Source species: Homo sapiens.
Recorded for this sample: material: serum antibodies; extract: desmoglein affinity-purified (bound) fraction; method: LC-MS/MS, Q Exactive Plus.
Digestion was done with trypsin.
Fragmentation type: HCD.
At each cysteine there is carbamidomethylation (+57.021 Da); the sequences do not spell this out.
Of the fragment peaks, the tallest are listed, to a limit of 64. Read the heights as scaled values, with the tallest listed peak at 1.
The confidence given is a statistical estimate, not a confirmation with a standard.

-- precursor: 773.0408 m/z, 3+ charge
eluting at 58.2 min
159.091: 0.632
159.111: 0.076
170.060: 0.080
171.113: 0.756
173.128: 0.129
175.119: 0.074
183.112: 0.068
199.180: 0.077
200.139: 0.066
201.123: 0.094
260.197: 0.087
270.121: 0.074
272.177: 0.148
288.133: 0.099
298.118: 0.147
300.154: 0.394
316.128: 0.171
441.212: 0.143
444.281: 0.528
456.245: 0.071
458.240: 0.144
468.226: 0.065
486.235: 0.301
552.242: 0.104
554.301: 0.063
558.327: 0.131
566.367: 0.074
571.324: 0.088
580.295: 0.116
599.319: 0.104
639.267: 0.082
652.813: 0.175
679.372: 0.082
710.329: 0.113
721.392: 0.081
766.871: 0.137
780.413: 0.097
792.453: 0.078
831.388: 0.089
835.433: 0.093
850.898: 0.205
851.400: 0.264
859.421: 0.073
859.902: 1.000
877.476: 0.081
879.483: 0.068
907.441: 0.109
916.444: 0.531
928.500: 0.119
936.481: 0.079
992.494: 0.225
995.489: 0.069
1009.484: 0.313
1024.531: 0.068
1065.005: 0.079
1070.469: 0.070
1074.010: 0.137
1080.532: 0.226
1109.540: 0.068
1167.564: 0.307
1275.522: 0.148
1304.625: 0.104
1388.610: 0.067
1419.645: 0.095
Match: GLEWIGEIN[Deamidated]HSGSTNYNPSLK
Certainty: high
Monoisotopic mass: 2316.1022 Da | Error: -0.7 ppm | From protein: Immunoglobulin heavy variable 4-34 (IGHV4-34, P06331) | Location: 70-90 | Taxon: Homo sapiens
Interpreted peaks:
159.091: 0.632 <imm(W)>
159.111: 0.076 <unassigned>
170.060: 0.080 <unassigned>
171.113: 0.756 <b2>
173.128: 0.129 <int SL-CO>
175.119: 0.074 <unassigned>
183.112: 0.068 <int SL-H2O>
199.180: 0.077 <unassigned>
200.139: 0.066 <unassigned>
201.123: 0.094 <int SL>
260.197: 0.087 <y2>
270.121: 0.074 <unassigned>
272.177: 0.148 <unassigned>
288.133: 0.099 <int EW-CO>
298.118: 0.147 <int EW-H2O>
300.154: 0.394 <b3>
316.128: 0.171 <int EW>
441.212: 0.143 <unassigned>
444.281: 0.528 <y4>
456.245: 0.071 <unassigned>
458.240: 0.144 <a4>
468.226: 0.065 <b4-H2O>
486.235: 0.301 <b4>
552.242: 0.104 <unassigned>
554.301: 0.063 <unassigned>
558.327: 0.131 <y5>
566.367: 0.074 <unassigned>
571.324: 0.088 <a5>
580.295: 0.116 <unassigned>
599.319: 0.104 <b5>
639.267: 0.082 <unassigned>
652.813: 0.175 <y12(2+)>
679.372: 0.082 <unassigned>
710.329: 0.113 <y13(2+)>
721.392: 0.081 <y6>
766.871: 0.137 <y14(2+)>
780.413: 0.097 <unassigned>
792.453: 0.078 <unassigned>
831.388: 0.089 <y15(2+)>
835.433: 0.093 <y7>
850.898: 0.205 <y16-H2O(2+)>
851.400: 0.264 <y16-H2O(2+)+i>
859.421: 0.073 <unassigned>
859.902: 1.000 <y16(2+)>
877.476: 0.081 <unassigned>
879.483: 0.068 <unassigned>
907.441: 0.109 <y17-H2O(2+)>
916.444: 0.531 <y17(2+)>
928.500: 0.119 <unassigned>
936.481: 0.079 <y8>
992.494: 0.225 <unassigned>
995.489: 0.069 <b9-H2O>
1009.484: 0.313 <y18(2+)>
1024.531: 0.068 <unassigned>
1065.005: 0.079 <y19-H2O(2+)>
1070.469: 0.070 <unassigned>
1074.010: 0.137 <y19(2+)>
1080.532: 0.226 <y10>
1109.540: 0.068 <unassigned>
1167.564: 0.307 <y11>
1275.522: 0.148 <unassigned>
1304.625: 0.104 <y12>
1388.610: 0.067 <unassigned>
1419.645: 0.095 <y13>